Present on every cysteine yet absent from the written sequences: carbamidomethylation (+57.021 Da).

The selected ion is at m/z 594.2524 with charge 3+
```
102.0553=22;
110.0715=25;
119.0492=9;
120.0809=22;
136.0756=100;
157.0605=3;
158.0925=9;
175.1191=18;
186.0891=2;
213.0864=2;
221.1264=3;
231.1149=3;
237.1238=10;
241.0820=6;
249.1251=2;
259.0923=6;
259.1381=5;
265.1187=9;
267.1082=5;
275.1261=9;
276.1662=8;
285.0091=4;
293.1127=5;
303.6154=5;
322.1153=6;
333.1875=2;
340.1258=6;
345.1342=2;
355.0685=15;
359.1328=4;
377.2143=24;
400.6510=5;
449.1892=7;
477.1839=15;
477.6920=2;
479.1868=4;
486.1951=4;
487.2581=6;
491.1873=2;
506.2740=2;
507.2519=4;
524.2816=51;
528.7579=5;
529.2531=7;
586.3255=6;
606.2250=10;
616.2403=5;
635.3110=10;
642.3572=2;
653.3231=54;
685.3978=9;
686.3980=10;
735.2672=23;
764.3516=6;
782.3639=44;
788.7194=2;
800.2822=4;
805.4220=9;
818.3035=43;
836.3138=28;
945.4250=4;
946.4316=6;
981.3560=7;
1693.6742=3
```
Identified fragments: immonium E at 102.0553, immonium H at 110.0715, immonium F at 120.0809, immonium Y at 136.0756, y1-NH3 at 158.0925, y1 at 175.1191, int. FT-CO at 221.1264, int. TY-CO at 237.1238, int. EE-H2O at 241.0820, int. FT at 249.1251, int. EE at 259.0923, y2-NH3 at 259.1381, int. TY at 265.1187, int. HE at 267.1082, int. HH at 275.1261, y2 at 276.1662, int. YE at 293.1127, b5++ at 303.6154, b3-H2O at 322.1153, b3 at 340.1258, b6-H2O++ at 359.1328, y3 at 377.2143, a4 at 449.1892, b4 at 477.1839, b8-H2O++ at 491.1873, y4-H2O at 506.2740, y4-NH3 at 507.2519, y4 at 524.2816, b5 at 606.2250, y5-H2O at 635.3110, y5 at 653.3231, b6 at 735.2672, y6-H2O at 764.3516, y6 at 782.3639, b7-H2O at 818.3035, b7 at 836.3138, y7 at 945.4250, b8-H2O at 981.3560
Shortlist:
1. SDHHEETYEEFTTR 99%
PTMs: none; Molecular formula: C75H105N21O30; Calculated monoisotopic mass: 1779.7336 Da; Precursor mass error: +1.0 ppm; Cleavages seen: 11 of 13; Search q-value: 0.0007; Protein: Cytochrome c oxidase subunit 6, mitochondrial (DASC09_018970, A0AAV5QIE4); Observed mass: 1779.735 Da; Specificity: one end was not made by the enzyme; Residues the ladder does not order: S1-H3

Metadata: The sample analysed here came from Saccharomycopsis capsularis. Sample details: strain: CBS 5064; material: cells; treatment: sporulation conditions; medium: YM agar; time: 24 days at 25 °C. Protease used: trypsin. Spectra were acquired on Q Exactive. Where isotope peaks gave a fragment's charge, it was converted to its singly charged m/z.